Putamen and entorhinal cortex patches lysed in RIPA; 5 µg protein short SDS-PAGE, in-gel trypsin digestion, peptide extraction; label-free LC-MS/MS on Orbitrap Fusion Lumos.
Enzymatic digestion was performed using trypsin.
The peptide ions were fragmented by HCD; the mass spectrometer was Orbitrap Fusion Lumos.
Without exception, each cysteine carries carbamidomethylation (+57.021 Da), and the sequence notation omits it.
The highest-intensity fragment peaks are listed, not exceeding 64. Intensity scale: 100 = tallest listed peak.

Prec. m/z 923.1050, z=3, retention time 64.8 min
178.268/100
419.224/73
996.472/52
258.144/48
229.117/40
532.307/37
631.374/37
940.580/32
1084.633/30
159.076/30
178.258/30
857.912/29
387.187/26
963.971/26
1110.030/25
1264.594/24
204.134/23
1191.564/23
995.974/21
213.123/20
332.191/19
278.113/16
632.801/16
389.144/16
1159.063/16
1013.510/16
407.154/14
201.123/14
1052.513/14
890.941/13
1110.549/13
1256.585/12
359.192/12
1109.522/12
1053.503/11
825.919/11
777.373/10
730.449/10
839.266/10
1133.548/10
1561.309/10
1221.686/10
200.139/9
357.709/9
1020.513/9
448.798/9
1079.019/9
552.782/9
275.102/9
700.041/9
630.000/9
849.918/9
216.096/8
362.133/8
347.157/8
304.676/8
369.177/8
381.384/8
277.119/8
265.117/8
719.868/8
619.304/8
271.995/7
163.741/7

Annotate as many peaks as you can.
y2 +GK at 204.134 | y3 +Q at 332.191 | y4 +S at 419.224 | y5 +I at 532.307 | y6 +V at 631.374 | y7 +V at 730.449 | y9 +PL at 940.580 | y11 +GS at 1084.633 | y12 +H at 1221.686 | y16^2 at 857.912 | y18^2 +FE at 995.974 | y19^2 +I at 1052.513 | y20^2 +N at 1109.522 | b2 +SA at 159.076 | b3 +V at 258.144 | b4 +E at 387.187 | b7 +YNI at 777.373 | y16-CH4SO^2 at 825.919 | y18-CH4SO^2 at 963.971 | y19-CH4SO^2 at 1020.513 | b4-H2O at 369.177 | a4 at 359.192 | int. IS at 201.123 | int. SQ at 216.096 | int. VE at 229.117 | int. FE at 277.119 | int. YN at 278.113 | int. EYN-H2O at 389.144 | int. EYN at 407.154 | y20^2 iso1 at 1110.030

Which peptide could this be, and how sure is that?
SAVEYNIFEGM(ox)ECHGSPLVVISQGK (prob. 99%)

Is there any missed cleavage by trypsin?
None present.

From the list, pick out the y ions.
y2, y3, y4, y5, y6, y7, y9, y11, y12, y16, y18, y19 and y20.

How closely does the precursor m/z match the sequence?
The m/z calculates to 923.1070, so the error is -2.2 ppm.